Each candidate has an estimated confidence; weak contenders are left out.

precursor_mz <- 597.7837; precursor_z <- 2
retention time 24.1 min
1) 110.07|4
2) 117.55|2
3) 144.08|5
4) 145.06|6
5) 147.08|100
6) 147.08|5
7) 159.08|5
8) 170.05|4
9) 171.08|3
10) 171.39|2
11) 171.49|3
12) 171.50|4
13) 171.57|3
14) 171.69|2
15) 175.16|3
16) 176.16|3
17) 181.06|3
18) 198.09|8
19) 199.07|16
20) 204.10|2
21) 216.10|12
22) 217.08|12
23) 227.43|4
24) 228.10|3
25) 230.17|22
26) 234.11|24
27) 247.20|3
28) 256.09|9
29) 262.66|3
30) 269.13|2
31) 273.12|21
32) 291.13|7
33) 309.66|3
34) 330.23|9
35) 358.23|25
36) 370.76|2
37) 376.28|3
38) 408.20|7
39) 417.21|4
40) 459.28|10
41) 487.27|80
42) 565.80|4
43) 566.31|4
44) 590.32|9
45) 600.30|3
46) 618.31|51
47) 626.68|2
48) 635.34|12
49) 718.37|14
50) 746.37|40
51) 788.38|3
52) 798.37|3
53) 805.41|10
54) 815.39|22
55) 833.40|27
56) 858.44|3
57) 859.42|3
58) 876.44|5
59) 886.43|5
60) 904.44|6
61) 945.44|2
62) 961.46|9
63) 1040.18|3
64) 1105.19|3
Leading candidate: (tmt)-QEMQSAGSQ
Reliability: 99%
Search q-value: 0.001
Protein: Heterogeneous nuclear ribonucleoprotein A3 (HNRNPA3, P51991)
Organism: Homo sapiens
Neutral mass: 1193.553 Da
Specificity: one end was not made by the enzyme
Order not fixed by the main ion series: none
Peak assignments:
y1: 147.08
b2: 487.27
b3: 618.31
b4: 746.37
b5: 833.40
b1: 358.23
y2: 234.11
cleaved tag: 230.17
b5-H2O: 815.39
y3-H2O: 273.12
a4: 718.37
y2-H2O: 216.10
y2-NH3: 217.08
a2: 459.28
a5: 805.41
a1: 330.23
a3: 590.32
b7: 961.46
y3: 291.13
b6: 904.44
GS internal: 145.06
SA internal: 159.08
b6-H2O: 886.43
b3-H2O: 600.30

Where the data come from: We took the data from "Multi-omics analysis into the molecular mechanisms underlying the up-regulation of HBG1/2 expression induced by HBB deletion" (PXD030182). The origin of the sample is Homo sapiens. Experimental condition: strain: HUDEP2; material: cells; mixed conditions: wild type and HBB knockout. The digestion used trypsin. The mass spectrometer used was LTQ Orbitrap, with HCD as the fragmentation method.